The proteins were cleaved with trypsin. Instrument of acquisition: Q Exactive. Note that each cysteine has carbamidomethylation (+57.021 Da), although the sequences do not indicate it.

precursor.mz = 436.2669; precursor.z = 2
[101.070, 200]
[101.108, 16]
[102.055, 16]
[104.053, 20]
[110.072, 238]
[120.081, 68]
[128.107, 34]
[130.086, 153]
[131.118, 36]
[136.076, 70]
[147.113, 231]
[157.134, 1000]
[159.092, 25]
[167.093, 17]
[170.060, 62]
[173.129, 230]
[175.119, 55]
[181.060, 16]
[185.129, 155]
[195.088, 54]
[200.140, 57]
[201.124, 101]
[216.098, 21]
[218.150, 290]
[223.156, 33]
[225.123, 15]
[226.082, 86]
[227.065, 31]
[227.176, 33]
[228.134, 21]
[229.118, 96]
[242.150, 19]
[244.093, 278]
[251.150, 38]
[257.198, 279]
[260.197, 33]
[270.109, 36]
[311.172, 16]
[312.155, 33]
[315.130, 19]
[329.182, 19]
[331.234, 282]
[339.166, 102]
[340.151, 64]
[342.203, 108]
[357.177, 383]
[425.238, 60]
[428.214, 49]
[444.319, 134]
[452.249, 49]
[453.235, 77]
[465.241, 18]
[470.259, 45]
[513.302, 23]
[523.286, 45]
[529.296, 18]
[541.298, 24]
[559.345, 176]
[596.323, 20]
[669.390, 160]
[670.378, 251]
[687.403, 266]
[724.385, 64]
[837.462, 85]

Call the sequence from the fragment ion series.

The precursor, m/z 436.2669 with charge state 2+, has neutral mass 870.519 Da.

Starting from water plus a proton (19.018), the y series reads from the C-terminus:
y1 147.113: +128.095 = K
y2 218.150: +71.037 = A
y3 331.234: +113.084 = L/I
y4 444.319: +113.085 = L/I
y5 559.345: +115.026 = D
y6 687.403: +128.058 = Q
Gap between the last y ion and the whole peptide (MH+): 184.12 = a gap that fits A + L/I (order open)

We read the b series from the N-terminus, starting from a proton (1.007):
b2 185.129: +184.122 = a gap that fits A + L/I (order open)
b4 428.214: +243.085 = a gap that fits D + Q, or E + N, or G + W (order open)
b5 541.298: +113.084 = L/I
Step from the final b ion to the whole peptide (MH+ - H2O): 312.22 = perhaps R + R

These singly charged ions give only part of the sequence: [184.122 Da]QDLLAK. Any L could be I.

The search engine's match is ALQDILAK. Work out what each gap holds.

- AL: calculated 184.121, observed 184.122
Whole peptide: calculated 870.517 Da, measured 870.519.

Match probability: 99%
Ion assignments:
- 157.134: a2
- 357.177: int LQD
- 218.150: y2
- 331.234: y3
- 244.093: int QD
- 687.403: y6
- 670.378: y6-NH3
- 147.113: y1
- 101.070: imm Q
- 559.345: y5
- 669.390: y6-H2O
- 185.129: b2
- 130.086: y1-NH3
- 444.319: y4
- 342.203: int DIL
- 201.124: y2-NH3
- 229.118: int DI
- 200.140: y2-H2O
- 428.214: b4
- 523.286: b5-H2O
- 470.259: int LQDI
- 227.176: int IL
- 541.298: b5
- 513.302: a5
- 216.098: int QD-CO
- 242.150: int LQ
- 101.108: imm K